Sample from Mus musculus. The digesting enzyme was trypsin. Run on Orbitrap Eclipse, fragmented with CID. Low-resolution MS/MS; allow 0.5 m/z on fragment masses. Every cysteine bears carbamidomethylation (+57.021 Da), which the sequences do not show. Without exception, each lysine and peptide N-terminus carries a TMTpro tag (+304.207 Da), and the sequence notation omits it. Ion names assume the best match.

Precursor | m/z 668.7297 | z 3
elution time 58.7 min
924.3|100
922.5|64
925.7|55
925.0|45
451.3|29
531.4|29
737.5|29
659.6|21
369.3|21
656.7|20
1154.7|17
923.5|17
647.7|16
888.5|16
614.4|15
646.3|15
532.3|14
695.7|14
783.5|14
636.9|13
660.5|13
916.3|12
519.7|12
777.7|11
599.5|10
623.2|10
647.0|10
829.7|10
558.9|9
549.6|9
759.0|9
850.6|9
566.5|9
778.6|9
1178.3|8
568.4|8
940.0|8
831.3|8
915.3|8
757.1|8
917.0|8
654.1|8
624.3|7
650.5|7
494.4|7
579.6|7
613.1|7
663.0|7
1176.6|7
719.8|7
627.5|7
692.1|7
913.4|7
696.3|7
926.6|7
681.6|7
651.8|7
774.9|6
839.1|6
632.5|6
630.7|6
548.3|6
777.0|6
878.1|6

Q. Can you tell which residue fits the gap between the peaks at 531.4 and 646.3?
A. With a residue mass of 115.0, aspartate (D) matches the gap of 114.9.

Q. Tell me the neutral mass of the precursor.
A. By the relation M = (m/z − 1.00728) × 3, M is 2003.167 Da.

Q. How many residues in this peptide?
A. 12 residues long.

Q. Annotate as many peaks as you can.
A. 531.4 -> y5; 646.3 -> y6; 888.5 -> y8; 1154.7 -> y10; 369.3 -> b1(2+); 850.6 -> b2; 494.4 -> b3(2+); 878.1 -> b10-H2O(2+); 558.9 -> b4(2+) or b9(3+); 737.5 -> b1 or b7(2+)

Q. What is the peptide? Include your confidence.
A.
1. KIHEELDTVVGR 0.99

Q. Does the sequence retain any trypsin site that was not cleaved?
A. Missed sites: 1, after K1.